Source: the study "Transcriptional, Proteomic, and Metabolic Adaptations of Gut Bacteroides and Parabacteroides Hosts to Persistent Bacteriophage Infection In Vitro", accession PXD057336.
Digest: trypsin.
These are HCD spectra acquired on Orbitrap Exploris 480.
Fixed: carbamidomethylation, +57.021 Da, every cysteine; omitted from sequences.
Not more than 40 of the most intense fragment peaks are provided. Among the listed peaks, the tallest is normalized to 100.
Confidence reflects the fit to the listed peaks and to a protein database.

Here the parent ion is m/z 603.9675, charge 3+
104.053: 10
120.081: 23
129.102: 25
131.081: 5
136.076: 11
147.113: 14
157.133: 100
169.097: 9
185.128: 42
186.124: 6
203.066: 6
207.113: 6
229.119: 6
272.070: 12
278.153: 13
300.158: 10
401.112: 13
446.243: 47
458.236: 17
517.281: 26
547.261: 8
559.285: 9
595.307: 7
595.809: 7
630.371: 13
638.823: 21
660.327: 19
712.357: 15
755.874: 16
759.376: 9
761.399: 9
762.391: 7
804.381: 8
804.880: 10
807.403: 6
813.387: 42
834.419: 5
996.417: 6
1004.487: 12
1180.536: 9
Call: ALDSFSGKDQMIAPAMK (very high)
Modified residues: none
Chemical formula: C78H128N20O25S2
Calculated monoisotopic mass: 1808.8801 Da
Error: +0.3 ppm
Intensity explained: 79%
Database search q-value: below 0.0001
Neutral mass: 1808.881 Da
Residues the ladder does not order: A1-L2, G7-K8, D9-Q10, P14-A15
Peak labels:
104.053: 10 (imm. M)
120.081: 23 (imm. F)
129.102: 25 (y1-H2O)
131.081: 5 (?)
136.076: 11 (?)
147.113: 14 (y1)
157.133: 100 (a2)
169.097: 9 (internal-AP)
185.128: 42 (b2)
186.124: 6 (internal-GK)
203.066: 6 (internal-DS)
207.113: 6 (?)
229.119: 6 (internal-LD)
272.070: 12 (?)
278.153: 13 (y2)
300.158: 10 (b3)
401.112: 13 (?)
446.243: 47 (y4)
458.236: 17 (?)
517.281: 26 (y5)
547.261: 8 (?)
559.285: 9 (?)
595.307: 7 (y11++)
595.809: 7 (y11++ isotope)
630.371: 13 (y6)
638.823: 21 (y12++)
660.327: 19 (?)
712.357: 15 (y13++)
755.874: 16 (y14++)
759.376: 9 (?)
761.399: 9 (y7)
762.391: 7 (?)
804.381: 8 (y15-H2O++)
804.880: 10 (y15-NH3++)
807.403: 6 (?)
813.387: 42 (y15++)
834.419: 5 (?)
996.417: 6 (?)
1004.487: 12 (y9)
1180.536: 9 (b11)